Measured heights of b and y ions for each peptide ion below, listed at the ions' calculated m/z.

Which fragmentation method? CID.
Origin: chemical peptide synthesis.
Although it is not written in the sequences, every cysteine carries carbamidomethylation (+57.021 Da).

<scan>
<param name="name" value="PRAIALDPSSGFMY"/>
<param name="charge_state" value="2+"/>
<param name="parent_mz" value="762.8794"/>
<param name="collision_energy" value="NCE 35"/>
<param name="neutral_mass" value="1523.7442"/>
<mass_to_charge>254.161 313.122 325.198 417.745 438.282 509.319 533.288 604.244 606.822 622.404 672.342 737.430 788.328 834.483 903.355 921.515 1008.547 1016.439 1065.569 1087.476 1212.637 1343.678</mass_to_charge>
<I>1 6 1 1 6 5 4 3 44 27 68 100 76 2 20 6 5 3 8 5 26 2</I>
<assignment>"b2" "y2" "b3" "b8^2+" "b4" "b5" "b11^2+" "y5" "b12^2+" "b6" "b13^2+" "b7" "y7" "b8" "y8" "b9" "b10" "y9" "b11" "y10" "b12" "b13"</assignment>
</scan>

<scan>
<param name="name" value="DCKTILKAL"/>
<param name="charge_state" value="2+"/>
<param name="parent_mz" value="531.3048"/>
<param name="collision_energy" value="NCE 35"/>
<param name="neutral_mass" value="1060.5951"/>
<mass_to_charge>203.139 276.065 329.729 331.234 393.776 404.160 430.239 444.318 465.758 473.791 505.208 557.402 618.292 658.450 731.376 786.545 859.471 930.508</mass_to_charge>
<I>7 9 2 10 4 2 6 8 61 100 5 5 6 14 19 9 12 8</I>
<assignment>"y2" "b2" "y6^2+" "y3" "y7^2+" "b3" "b7^2+" "y4" "b8^2+" "y8^2+" "b4" "y5" "b5" "y6" "b6" "y7" "b7" "b8"</assignment>
</scan>

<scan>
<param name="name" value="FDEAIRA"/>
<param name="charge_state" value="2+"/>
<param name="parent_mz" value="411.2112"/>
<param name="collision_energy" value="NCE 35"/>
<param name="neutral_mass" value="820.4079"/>
<mass_to_charge>246.156 263.103 337.677 359.240 366.687 392.145 430.277 463.182 559.320 576.266 674.347 732.367</mass_to_charge>
<I>20 58 2 29 25 18 34 11 100 5 17 1</I>
<assignment>"y2" "b2" "y6^2+" "y3" "b6^2+" "b3" "y4" "b4" "y5" "b5" "y6" "b6"</assignment>
</scan>

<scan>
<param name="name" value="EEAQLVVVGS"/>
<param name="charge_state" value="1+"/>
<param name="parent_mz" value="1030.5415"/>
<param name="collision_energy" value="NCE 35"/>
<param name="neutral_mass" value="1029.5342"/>
<mass_to_charge>571.272 573.361 670.341 701.419 769.409 772.456 868.477 925.499</mass_to_charge>
<I>3 2 22 2 49 2 100 46</I>
<assignment>"b5" "y6" "b6" "y7" "b7" "y8" "b8" "b9"</assignment>
</scan>

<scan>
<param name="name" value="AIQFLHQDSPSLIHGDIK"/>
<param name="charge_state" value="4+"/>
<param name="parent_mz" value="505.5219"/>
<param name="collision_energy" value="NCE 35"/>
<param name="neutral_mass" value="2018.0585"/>
<mass_to_charge>185.128 260.197 313.187 460.255 482.916 490.282 520.762 533.798 569.634 587.297 612.804 650.014 723.870 780.412</mass_to_charge>
<I>4 6 2 6 3 2 4 2 23 4 100 1 2 3</I>
<assignment>"b2" "y2" "b3" "b4" "y13^3+" "y9^2+" "b9^2+" "y10^2+" "y15^3+" "b16^3+" "b11^2+" "y17^3+" "y13^2+" "y14^2+"</assignment>
</scan>

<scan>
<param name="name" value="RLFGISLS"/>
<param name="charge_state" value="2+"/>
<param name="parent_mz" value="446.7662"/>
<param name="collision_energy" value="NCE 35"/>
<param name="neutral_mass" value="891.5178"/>
<mass_to_charge>219.134 270.192 306.166 337.703 394.245 417.261 419.250 476.271 587.366 623.340 674.398 787.482</mass_to_charge>
<I>7 3 48 3 87 4 14 3 100 4 26 46</I>
<assignment>"y2" "b2" "y3" "b6^2+" "b7^2+" "b3" "y4" "y5" "b5" "y6" "b6" "b7"</assignment>
</scan>

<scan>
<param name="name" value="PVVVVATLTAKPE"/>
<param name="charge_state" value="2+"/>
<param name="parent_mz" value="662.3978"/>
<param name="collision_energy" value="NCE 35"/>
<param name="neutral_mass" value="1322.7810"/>
<mass_to_charge>245.113 296.197 373.208 395.265 444.245 494.334 540.345 545.293 565.371 588.871 613.871 759.425 779.503 830.462 880.550 929.530 951.587 1028.599 1079.682 1127.667</mass_to_charge>
<I>54 3 12 3 8 5 3 13 8 5 3 4 5 6 7 4 27 2 100 2</I>
<assignment>"y2" "b3" "y3" "b4" "y4" "b5" "b11^2+" "y5" "b6" "b12^2+" "y12^2+" "y7" "b8" "y8" "b9" "y9" "b10" "y10" "b11" "y11"</assignment>
</scan>

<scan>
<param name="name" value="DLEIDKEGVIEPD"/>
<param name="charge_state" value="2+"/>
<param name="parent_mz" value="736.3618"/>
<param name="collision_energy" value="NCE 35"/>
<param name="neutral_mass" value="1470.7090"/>
<mass_to_charge>229.118 231.098 358.161 360.140 443.729 450.719 471.245 473.224 500.253 501.243 556.795 572.293 586.272 621.317 622.306 629.314 669.843 678.848 714.367 758.357 843.409 886.452 900.431 999.499 1001.479 1112.583 1114.563 1241.626 1243.605</mass_to_charge>
<I>2 27 7 11 1 2 6 6 2 2 10 5 7 24 14 8 100 37 98 7 6 5 6 22 15 51 9 99 7</I>
<assignment>"b2" "y2" "b3" "y3" "y8^2+" "b8^2+" "b4" "y4" "b9^2+" "y9^2+" "b10^2+" "y5" "b5" "b11^2+" "y11^2+" "y6" "b12^2+" "y12^2+" "b6" "y7" "b7" "y8" "b8" "b9" "y9" "b10" "y10" "b11" "y11"</assignment>
</scan>

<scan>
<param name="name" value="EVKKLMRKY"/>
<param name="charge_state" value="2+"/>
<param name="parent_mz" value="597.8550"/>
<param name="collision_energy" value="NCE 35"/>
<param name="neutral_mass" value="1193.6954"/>
<mass_to_charge>229.118 310.176 357.213 419.752 443.271 466.277 483.799 485.308 507.318 533.334 710.402 729.433 838.497 885.534 966.592 1013.629</mass_to_charge>
<I>6 10 1 8 8 14 66 5 100 65 55 3 66 10 7 1</I>
<assignment>"b2" "y2" "b3" "y6^2+" "b7^2+" "y3" "y7^2+" "b4" "b8^2+" "y8^2+" "y5" "b6" "y6" "b7" "y7" "b8"</assignment>
</scan>